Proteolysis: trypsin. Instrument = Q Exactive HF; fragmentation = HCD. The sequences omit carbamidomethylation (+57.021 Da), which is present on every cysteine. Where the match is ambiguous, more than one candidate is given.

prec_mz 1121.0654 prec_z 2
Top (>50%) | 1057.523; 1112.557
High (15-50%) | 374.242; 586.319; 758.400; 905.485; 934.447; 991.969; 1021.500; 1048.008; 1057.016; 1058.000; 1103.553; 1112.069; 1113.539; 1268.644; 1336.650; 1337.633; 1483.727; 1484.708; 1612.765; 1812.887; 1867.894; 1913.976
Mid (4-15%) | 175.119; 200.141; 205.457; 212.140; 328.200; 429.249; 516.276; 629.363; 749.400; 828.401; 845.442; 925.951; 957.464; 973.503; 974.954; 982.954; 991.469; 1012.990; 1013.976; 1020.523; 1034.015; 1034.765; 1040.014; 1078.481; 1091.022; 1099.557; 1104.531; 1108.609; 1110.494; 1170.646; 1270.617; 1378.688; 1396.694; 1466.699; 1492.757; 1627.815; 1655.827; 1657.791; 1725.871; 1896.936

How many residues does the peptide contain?
Number of residues: 19.

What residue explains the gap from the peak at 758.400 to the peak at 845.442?
Gap 87.042: serine (S), residue mass 87.032.

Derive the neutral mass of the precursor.
It comes to 2240.116 Da, via (m/z − 1.00728) × 2.

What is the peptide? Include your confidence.
KAQTSLESQFTDRYPDNLK 0.99

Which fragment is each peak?
200.141 b2, 328.200 b3, 374.242 y3, 429.249 b4, 516.276 b5, 586.319 y5, 629.363 b6, 749.400 y6, 758.400 b7, 828.401 b14(2+), 845.442 b8, 905.485 y7, 925.951 b16-NH3(2+), 934.447 b16(2+), 957.464 y16(2+), 973.503 b9, 982.954 b17-NH3(2+), 991.469 b17(2+), 991.969 b17(2+) isotope, 1012.990 y17-NH3(2+), 1020.523 y8, 1021.500 y17(2+), 1048.008 b18(2+), 1057.016 y18(2+), 1057.523 y18(2+) isotope, 1103.553 b10-NH3, 1104.531 y9-NH3, 1112.069 precursor-H2O(2+), 1112.557 precursor-NH3(2+), 1268.644 y10, 1336.650 b12, 1378.688 y11-H2O, 1396.694 y11, 1466.699 y12-NH3, 1483.727 y12, 1492.757 b13, 1612.765 y13, 1627.815 a14, 1655.827 b14, 1725.871 y14, 1812.887 y15, 1867.894 b16, 1896.936 y16-NH3

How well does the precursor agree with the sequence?
Calculated m/z: 1121.0609; error: +4.0 ppm.

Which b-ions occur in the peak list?
b2, b3, b4, b5, b6, b7, b8, b9, b12, b13, b14, b16, b17 and b18.

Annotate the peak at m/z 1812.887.
m/z 1812.887 corresponds to y15, i.e. the last 15 residues (SLESQFTDRYPDNLK), charge 1+.

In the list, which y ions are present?
y3, y5, y6, y7, y8, y10, y11, y12, y13, y14, y15, y16, y17 and y18.